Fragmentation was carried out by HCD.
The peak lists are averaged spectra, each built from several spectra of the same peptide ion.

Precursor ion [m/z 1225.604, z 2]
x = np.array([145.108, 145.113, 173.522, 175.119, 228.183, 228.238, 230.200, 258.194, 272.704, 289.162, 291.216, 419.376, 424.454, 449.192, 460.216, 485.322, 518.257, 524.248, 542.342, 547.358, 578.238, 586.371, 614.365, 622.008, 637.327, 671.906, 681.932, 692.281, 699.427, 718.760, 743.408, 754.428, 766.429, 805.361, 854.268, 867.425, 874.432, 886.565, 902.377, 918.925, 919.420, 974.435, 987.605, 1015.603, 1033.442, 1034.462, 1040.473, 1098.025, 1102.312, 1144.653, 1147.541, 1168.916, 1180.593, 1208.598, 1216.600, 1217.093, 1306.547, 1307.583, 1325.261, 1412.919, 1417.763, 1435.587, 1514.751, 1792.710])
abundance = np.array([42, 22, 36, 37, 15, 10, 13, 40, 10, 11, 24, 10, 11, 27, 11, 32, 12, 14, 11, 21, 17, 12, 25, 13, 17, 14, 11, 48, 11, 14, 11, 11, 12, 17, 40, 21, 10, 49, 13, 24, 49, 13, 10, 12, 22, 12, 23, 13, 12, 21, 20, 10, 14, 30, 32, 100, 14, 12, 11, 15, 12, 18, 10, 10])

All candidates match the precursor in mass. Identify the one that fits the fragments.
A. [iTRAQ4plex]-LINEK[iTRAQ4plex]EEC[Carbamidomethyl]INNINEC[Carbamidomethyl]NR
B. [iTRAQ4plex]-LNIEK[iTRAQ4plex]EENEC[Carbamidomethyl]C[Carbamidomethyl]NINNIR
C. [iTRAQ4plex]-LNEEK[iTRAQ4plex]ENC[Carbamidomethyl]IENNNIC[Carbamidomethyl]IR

Option A, [iTRAQ4plex]-LINEK[iTRAQ4plex]EEC[Carbamidomethyl]INNINEC[Carbamidomethyl]NR.

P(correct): 99%
Peak identities:
145.108 cleaved tag
175.119 y1
230.200 a1
258.194 b1
289.162 y2
449.192 y3
485.322 b3
578.238 y4
586.371 a4
614.365 b4
692.281 y5
805.361 y6
886.565 b5
902.377 y7-NH3
918.925 y13++
919.420 y7
974.435 y14-H2O++
987.605 a6
1015.603 b6
1033.442 y8
1034.462 y8 M+1
1040.473 y15++
1144.653 b7
1216.600 precursor-H2O++
1217.093 precursor-NH3++
1306.547 y10
1417.763 b9
1435.587 y11